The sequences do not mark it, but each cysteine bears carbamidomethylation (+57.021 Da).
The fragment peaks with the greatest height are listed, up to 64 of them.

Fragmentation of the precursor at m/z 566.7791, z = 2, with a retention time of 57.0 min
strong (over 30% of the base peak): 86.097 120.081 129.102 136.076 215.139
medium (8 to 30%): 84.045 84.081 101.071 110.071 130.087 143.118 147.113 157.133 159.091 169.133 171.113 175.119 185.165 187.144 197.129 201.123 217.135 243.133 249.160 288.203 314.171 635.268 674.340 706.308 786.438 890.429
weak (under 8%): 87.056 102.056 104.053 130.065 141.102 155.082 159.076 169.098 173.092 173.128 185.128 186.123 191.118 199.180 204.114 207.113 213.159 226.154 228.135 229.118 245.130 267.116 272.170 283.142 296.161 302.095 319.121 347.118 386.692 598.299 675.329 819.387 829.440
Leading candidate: EIAIACWNR
Estimated confidence: fairly confident
Modified residues: only the fixed ones | Elemental formula: C49H77N15O14S | Intensity explained: 34% | Bonds covered: 5 of 8 | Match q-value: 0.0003 | Protein match: Bee-milk protein (100113779, A0A7M7QCY3) | Protein positions: 316-324 | Neutral mass: 1131.544 Da
Assigned peaks: 84.045 [immonium E-H2O], 86.097 [immonium L/I], 87.056 [immonium N], 102.056 [a1], 159.091 [immonium W], 175.119 [y1], 215.139 [a2], 243.133 [b2], 296.161 [b3-H2O], 314.171 [b3], 635.268 [y4], 706.308 [y5], 819.387 [y6], 890.429 [y7]

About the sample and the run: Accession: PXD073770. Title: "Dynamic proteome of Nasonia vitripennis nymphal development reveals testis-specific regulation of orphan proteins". Organism: Nasonia vitripennis. Protein cleavage by trypsin. The measurements were made on Q Exactive HF.